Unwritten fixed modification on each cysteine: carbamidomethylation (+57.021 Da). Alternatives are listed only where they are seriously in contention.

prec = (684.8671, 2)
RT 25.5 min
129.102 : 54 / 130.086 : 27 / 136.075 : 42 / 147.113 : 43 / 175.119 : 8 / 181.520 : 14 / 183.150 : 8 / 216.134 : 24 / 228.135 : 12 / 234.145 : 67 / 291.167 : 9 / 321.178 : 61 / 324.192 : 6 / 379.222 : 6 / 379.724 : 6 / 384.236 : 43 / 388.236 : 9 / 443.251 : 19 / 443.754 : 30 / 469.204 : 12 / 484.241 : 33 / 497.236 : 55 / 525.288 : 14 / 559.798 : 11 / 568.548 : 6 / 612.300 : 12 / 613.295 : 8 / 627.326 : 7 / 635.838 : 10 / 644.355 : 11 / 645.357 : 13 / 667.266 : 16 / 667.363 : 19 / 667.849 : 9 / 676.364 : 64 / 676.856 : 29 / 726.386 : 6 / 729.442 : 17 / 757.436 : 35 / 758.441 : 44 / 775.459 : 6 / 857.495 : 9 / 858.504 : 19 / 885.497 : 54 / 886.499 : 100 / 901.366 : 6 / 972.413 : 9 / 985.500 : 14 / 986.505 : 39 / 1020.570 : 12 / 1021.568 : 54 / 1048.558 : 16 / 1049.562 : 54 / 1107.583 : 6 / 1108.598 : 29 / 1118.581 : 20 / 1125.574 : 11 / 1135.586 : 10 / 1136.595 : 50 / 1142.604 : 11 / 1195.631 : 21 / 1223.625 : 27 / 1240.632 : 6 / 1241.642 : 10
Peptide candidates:
  VQRPYLQYSSK (99%)
Monoisotopic mass: 1367.7197 Da
Explained intensity: 42%
Bond coverage: 8 of 10
Measured neutral mass: 1367.720 Da
Residues the ladder does not order: V1-Q2, P4-Y5
Peak labels: 129.102 (y1-H2O); 130.086 (y1-NH3); 136.075 (imm(Y)); 147.113 (y1); 216.134 (y2-H2O); 228.135 (b2); 234.145 (y2); 321.178 (y3); 379.222 (b6^2); 384.236 (b3); 443.251 (b7^2); 484.241 (y4); 612.300 (y5); 627.326 (b5-NH3); 644.355 (b5); 729.442 (a6); 757.436 (b6); 857.495 (a7); 885.497 (b7); 985.500 (y8); 1020.570 (a8); 1048.558 (b8); 1135.586 (b9)

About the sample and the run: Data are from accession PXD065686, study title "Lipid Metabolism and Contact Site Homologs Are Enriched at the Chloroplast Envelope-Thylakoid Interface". The sample was taken from Lathyrus oleraceus. Sample details: material: chloroplast membrane fraction; extract: sucrose gradient membrane fraction, in-gel tryptic digest. The peptides result from digestion with trypsin. Instrument of acquisition: Orbitrap Eclipse.